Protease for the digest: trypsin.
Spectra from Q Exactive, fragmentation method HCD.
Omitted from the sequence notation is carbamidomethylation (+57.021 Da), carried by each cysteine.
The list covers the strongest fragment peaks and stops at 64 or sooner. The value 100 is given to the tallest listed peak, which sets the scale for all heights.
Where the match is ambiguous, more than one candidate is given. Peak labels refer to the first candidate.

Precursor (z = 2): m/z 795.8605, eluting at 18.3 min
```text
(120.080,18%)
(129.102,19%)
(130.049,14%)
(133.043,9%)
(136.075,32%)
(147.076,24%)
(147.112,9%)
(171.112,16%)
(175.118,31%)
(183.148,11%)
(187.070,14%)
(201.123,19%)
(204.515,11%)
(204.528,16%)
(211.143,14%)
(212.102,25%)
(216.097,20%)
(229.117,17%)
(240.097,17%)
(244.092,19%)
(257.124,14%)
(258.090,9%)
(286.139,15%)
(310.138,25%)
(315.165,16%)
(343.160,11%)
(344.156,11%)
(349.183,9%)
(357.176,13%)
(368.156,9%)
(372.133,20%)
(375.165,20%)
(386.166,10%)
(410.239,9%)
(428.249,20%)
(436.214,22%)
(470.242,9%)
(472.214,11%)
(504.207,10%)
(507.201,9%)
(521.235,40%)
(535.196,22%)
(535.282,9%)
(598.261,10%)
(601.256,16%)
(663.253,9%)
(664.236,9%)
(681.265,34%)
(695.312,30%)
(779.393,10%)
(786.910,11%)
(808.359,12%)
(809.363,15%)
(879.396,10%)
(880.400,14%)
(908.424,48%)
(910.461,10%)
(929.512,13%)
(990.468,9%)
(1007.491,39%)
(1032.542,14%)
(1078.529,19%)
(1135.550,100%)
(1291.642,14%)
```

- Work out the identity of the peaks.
  147.076 -> y1, 310.138 -> y2, 521.235 -> y4, 681.265 -> y5, 990.468 -> y8, 216.097 -> b2, 344.156 -> b3, 472.214 -> b4, 601.256 -> b5, 910.461 -> b8, 130.049 -> y1-NH3, 504.207 -> y4-NH3, 664.236 -> y5-NH3, 368.156 -> internal QQE-H2O, 372.133 -> internal CPN, 375.165 -> internal PNY, 386.166 -> internal QQE, 470.242 -> internal PLVC, 535.196 -> internal CPNY, 133.043 -> imm C(cam), 136.075 -> imm Y

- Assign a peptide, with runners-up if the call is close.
  SQQQEPLVCPNYQ (prob. 0.99)

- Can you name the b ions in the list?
  b2, b3, b4, b5 and b8.